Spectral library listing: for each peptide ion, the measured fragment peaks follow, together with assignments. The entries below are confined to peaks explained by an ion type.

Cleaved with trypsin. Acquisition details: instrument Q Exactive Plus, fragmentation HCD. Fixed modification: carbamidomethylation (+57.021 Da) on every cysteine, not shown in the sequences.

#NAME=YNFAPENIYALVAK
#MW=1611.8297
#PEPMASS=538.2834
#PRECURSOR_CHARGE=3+
mz & Abund & label \\
120.0805 & 1000 & imm F \\
129.1017 & 248 & y1-H2O \\
130.0856 & 101 & y1-NH3 \\
136.0752 & 887 & imm Y \\
147.1121 & 239 & y1 \\
157.1330 & 83 & AL-CO internal \\
185.1277 & 110 & AL internal \\
185.1640 & 66 & LV-CO internal \\
199.1070 & 113 & PE-CO internal \\
200.1384 & 143 & y2-H2O \\
201.1220 & 108 & y2-NH3 \\
207.1120 & 84 & YA-CO internal \\
213.1583 & 76 & LV internal \\
218.1490 & 347 & y2 \\
227.1017 & 188 & PE internal \\
235.1067 & 210 & YA internal \\
261.0859 & 61 & b2-NH3 \\
262.1173 & 76 & NF internal \\
278.1122 & 380 & b2 \\
284.1942 & 101 & ALV internal \\
317.2172 & 229 & y3 \\
341.1443 & 351 & PEN internal \\
348.1900 & 272 & IYA internal \\
355.2321 & 65 & ALVA internal \\
391.1969 & 60 & NIY internal \\
425.1814 & 219 & b3 \\
430.3004 & 179 & y4 \\
447.2610 & 70 & YALV internal \\
496.2167 & 175 & b4 \\
501.3380 & 401 & y5 \\
664.4001 & 627 & y6 \\
777.4908 & 84 & y7 \\
END
Probability correct: 0.99

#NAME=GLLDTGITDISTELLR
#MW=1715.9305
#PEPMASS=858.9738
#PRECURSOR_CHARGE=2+
mz & Abund & label \\
143.1172 & 233 & a2 \\
171.1120 & 309 & b2 \\
173.1277 & 59 & IS-CO internal \\
175.1182 & 198 & y1 \\
187.1432 & 91 & IT-CO internal \\
197.1276 & 88 & IT-H2O internal \\
199.1795 & 57 & LL-CO internal \\
201.1225 & 92 & IS internal \\
215.1381 & 141 & IT internal \\
217.0803 & 84 & DT internal \\
227.1741 & 60 & LL internal \\
229.1165 & 100 & LD internal \\
243.1331 & 54 & EL internal \\
256.0912 & 101 & DTG-H2O internal \\
274.1011 & 152 & DTG internal \\
284.1953 & 140 & b3 \\
288.2014 & 56 & y2 \\
312.1537 & 86 & LDT-H2O internal \\
330.1631 & 119 & LDT internal \\
387.1858 & 157 & LDTG internal \\
401.2862 & 63 & y3 \\
472.2769 & 86 & a5 \\
500.2716 & 92 & b5 \\
539.2779 & 54 & b6-H2O \\
631.3790 & 75 & y5 \\
718.4065 & 365 & y6 \\
773.9169 & 86 & y14 2+ \\
831.4904 & 363 & y7 \\
946.5157 & 272 & y8 \\
1047.5626 & 1000 & y9 \\
1160.6486 & 137 & y10 \\
1217.6687 & 782 & y11 \\
1318.7192 & 147 & y12 \\
1433.7386 & 374 & y13 \\
END
Probability correct: 0.99

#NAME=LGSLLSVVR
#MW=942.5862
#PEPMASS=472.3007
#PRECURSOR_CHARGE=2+
mz & Abund & label \\
72.0810 & 204 & imm V \\
86.0964 & 1000 & imm L/I \\
143.1170 & 108 & a2 \\
169.0961 & 62 & SV-H2O internal \\
171.1116 & 169 & b2 \\
173.1275 & 77 & SL-CO internal \\
175.1180 & 113 & y1 \\
183.1114 & 26 & SL-H2O internal \\
187.1063 & 26 & SV internal \\
199.1793 & 47 & LL-CO internal \\
201.1222 & 98 & SL internal \\
227.1740 & 29 & LL internal \\
240.1327 & 85 & b3-H2O \\
257.1588 & 25 & y2-NH3 \\
258.1428 & 100 & b3 \\
343.2320 & 39 & a4 \\
353.2159 & 32 & b4-H2O \\
371.2274 & 21 & b4 \\
373.2534 & 29 & y3 \\
460.2851 & 246 & y4 \\
573.3688 & 268 & y5 \\
686.4510 & 64 & y6 \\
773.4828 & 91 & y7 \\
812.4952 & 21 & y8-H2O \\
830.5048 & 145 & y8 \\
END
Probability correct: 0.99

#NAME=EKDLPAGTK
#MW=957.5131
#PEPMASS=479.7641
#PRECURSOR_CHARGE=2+
mz & Abund & label \\
70.0657 & 91 & imm P \\
74.0607 & 36 & imm T \\
84.0451 & 39 & imm E-H2O \\
84.0812 & 348 & imm K-NH3 \\
86.0968 & 291 & imm L/I \\
101.1078 & 38 & imm K \\
102.0555 & 41 & a1 \\
129.1021 & 1000 & y1-H2O \\
130.0862 & 161 & y1-NH3 \\
147.1125 & 531 & y1 \\
169.0974 & 34 & PA internal \\
226.1196 & 44 & PAG internal \\
240.1335 & 222 & b2-H2O \\
248.1611 & 46 & y2 \\
288.1547 & 60 & y3-NH3 \\
305.1817 & 103 & y3 \\
327.1665 & 59 & PAGT internal \\
355.1603 & 215 & b3-H2O \\
376.2189 & 61 & y4 \\
406.7318 & 39 & y8-NH3 2+ \\
415.2415 & 76 & y8 2+ \\
455.2616 & 73 & y5-H2O \\
468.2449 & 114 & b4-H2O \\
470.7584 & 153 & parent-H2O 2+ \\
473.2711 & 578 & y5 \\
568.3456 & 31 & y6-H2O \\
586.3563 & 137 & y6 \\
701.3812 & 324 & y7 \\
END
Probability correct: 0.99